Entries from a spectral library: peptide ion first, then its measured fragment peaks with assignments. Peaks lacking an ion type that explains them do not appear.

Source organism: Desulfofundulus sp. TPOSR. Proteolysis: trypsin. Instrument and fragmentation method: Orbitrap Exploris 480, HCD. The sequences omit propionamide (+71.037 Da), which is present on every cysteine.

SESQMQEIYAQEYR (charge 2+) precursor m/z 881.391
• [101.07:9] "Imm-Q"
• [136.08:9] "Imm-Y"
• [175.12:14] "y1"
• [189.09:19] "a2"
• [216.10:27] "internal-SQ"
• [217.08:36] "b2"
• [258.11:7] "internal-QE"
• [260.11:7] "internal-QM"
• [286.10:7] "b3-H2O"
• [304.12:7] "b3"
• [338.18:17] "y2"
• [347.14:6] "internal-SQM"
• [371.14:7] "internal-MQE-H2O"
• [389.15:6] "internal-MQE"
• [414.16:19] "b4-H2O"
• [432.17:15] "b4"
• [467.23:14] "y3"
• [475.20:4] "internal-SQMQ"
• [545.21:6] "b5-H2O"
• [563.22:13] "b5"
• [595.28:21] "y4"
• [666.32:49] "y5"
• [720.84:4] "y11-H2O²⁺"
• [721.34:6] "y11-H2O²⁺ iso1"
• [802.31:7] "b7-H2O"
• [812.36:6] "y6-NH3"
• [820.32:10] "b7"
• [829.39:100] "y6"
• [942.47:55] "y7"
• [1071.52:71] "y8"
• [1182.56:12] "y9-NH3"
• [1199.58:72] "y9"
• [1330.61:58] "y10"
ID confidence: 0.90

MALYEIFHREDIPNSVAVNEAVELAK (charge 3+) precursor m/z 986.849
• [120.08:24] "Imm-F"
• [129.10:28] "y1-H2O"
• [136.08:36] "Imm-Y"
• [147.11:26] "y1"
• [203.09:84] "b2"
• [212.10:33] "internal-PN"
• [316.17:34] "b3"
• [331.23:24] "y3"
• [608.28:24] "b5"
• [703.34:77] "b11²⁺"
• [703.84:100] "b11²⁺ iso1"
• [720.88:41] "y14²⁺"
• [873.48:45] "y8"
• [899.93:26] "b15-H2O²⁺"
• [949.96:30] "b16-NH3²⁺"
• [958.49:31] "b16²⁺"
• [972.53:36] "y9"
• [981.17:35] "parent-NH3³⁺"
• [1043.57:96] "y10"
• [1119.59:46] "y20²⁺"
• [1176.12:35] "y21²⁺"
• [1229.66:25] "y12"
• [1240.64:34] "y22²⁺"
• [1241.14:60] "y22²⁺ iso1"
• [1405.66:44] "b11"
• [1406.69:27] "b25²⁺"
• [1440.76:46] "y14"
• [1518.74:37] "b12"
ID confidence: 0.99

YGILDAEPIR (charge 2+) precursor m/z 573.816
• [102.06:3] "Imm-E"
• [136.08:49] "Imm-Y"
• [143.12:5] "internal-GI-CO"
• [157.11:2] "y1-H2O"
• [171.11:3] "internal-GI"
• [173.09:3] "internal-AE-CO"
• [175.12:10] "y1"
• [193.10:4] "a2"
• [199.18:11] "internal-IL-CO"
• [201.09:3] "internal-AE"
• [211.15:3] "internal-PI"
• [221.09:25] "b2"
• [227.10:3] "internal-EP"
• [227.18:4] "internal-IL"
• [284.20:2] "internal-GIL"
• [306.19:2] "a3"
• [334.18:21] "b3"
• [368.23:7] "y3-NH3"
• [385.26:23] "y3"
• [447.26:2] "b4"
• [514.30:11] "y4"
• [562.30:2] "b5"
• [565.31:3] "parent-NH3²⁺"
• [585.34:47] "y5"
• [683.34:2] "y6-NH3"
• [700.37:91] "y6"
• [813.45:100] "y7"
• [926.54:11] "y8"
• [983.56:30] "y9"
ID confidence: 0.99

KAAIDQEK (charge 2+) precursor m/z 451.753
• [101.07:2] "Imm-Q"
• [101.11:6] "a1"
• [102.06:4] "Imm-E"
• [129.10:80] "y1-H2O"
• [130.09:8] "y1-NH3"
• [147.11:12] "y1"
• [182.13:2] "b2-H2O"
• [183.11:8] "b2-NH3"
• [185.13:2] "internal-AI"
• [200.14:7] "b2"
• [244.09:4] "internal-DQ"
• [253.17:2] "b3-H2O"
• [254.15:4] "b3-NH3"
• [258.11:3] "internal-QE"
• [258.15:6] "y2-H2O"
• [271.18:3] "b3"
• [276.16:6] "y2"
• [356.27:3] "a4"
• [357.18:3] "internal-IDQ"
• [371.19:3] "internal-AAID"
• [373.14:3] "internal-DQE"
• [384.26:3] "b4"
• [386.21:10] "y3-H2O"
• [387.19:11] "y3-NH3"
• [404.21:10] "y3"
• [442.75:4] "parent-H2O²⁺"
• [443.24:39] "parent-NH3²⁺"
• [482.26:5] "b5-NH3"
• [499.29:8] "b5"
• [502.22:3] "y4-NH3"
• [519.24:20] "y4"
• [610.32:3] "b6-NH3"
• [627.35:5] "b6"
• [632.33:17] "y5"
• [685.36:2] "y6-H2O"
• [703.37:69] "y6"
• [756.39:8] "b7"
• [774.40:100] "y7"
ID confidence: 0.99